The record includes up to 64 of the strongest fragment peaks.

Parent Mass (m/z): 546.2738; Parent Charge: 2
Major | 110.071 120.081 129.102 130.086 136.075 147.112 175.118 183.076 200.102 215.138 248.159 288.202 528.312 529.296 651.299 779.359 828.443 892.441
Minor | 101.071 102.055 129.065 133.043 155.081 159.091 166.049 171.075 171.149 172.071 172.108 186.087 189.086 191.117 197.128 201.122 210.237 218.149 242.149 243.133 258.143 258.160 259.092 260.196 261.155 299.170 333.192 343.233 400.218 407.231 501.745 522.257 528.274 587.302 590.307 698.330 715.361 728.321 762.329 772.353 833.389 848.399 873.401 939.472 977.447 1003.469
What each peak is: 147.112 [y1], 260.196 [y2], 407.231 [y3], 522.257 [y4], 651.299 [y5], 779.359 [y6], 892.441 [y7], 200.102 [b2], 129.102 [y1-H2O], 130.086 [y1-NH3], 343.233 [y3-CH4SO], 587.302 [y5-CH4SO], 715.361 [y6-CH4SO], 762.329 [y6-NH3], 828.443 [y7-CH4SO], 1003.469 [y8-NH3], 501.745 [y8-H2O++], 183.076 [b2-NH3], 172.108 [a2], 101.071 [immonium Q], 102.055 [immonium E]
Putative peptide: AQLQEDM[Oxidation]IK
Confidence in the match: firm, 99%
Close rivals: none close
Modifications: oxidation on M7; Chemical formula: C45H78N12O17S; Error: +0.2 ppm; Share of listed intensity explained: 49%; Protein match: Clathrin heavy chain (LOC116303332, A0A6P8IR16); Measured neutral mass: 1090.533 Da

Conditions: Sample from Actinia fragacea. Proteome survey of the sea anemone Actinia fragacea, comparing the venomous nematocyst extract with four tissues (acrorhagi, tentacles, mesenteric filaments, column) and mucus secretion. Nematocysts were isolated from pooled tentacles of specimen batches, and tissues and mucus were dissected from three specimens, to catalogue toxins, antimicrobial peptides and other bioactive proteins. Sample conditions: material: nematocysts; extract: SDT buffer protein extract, trypsin digest. Peptides were generated by digestion with trypsin. Measured on Q Exactive HF.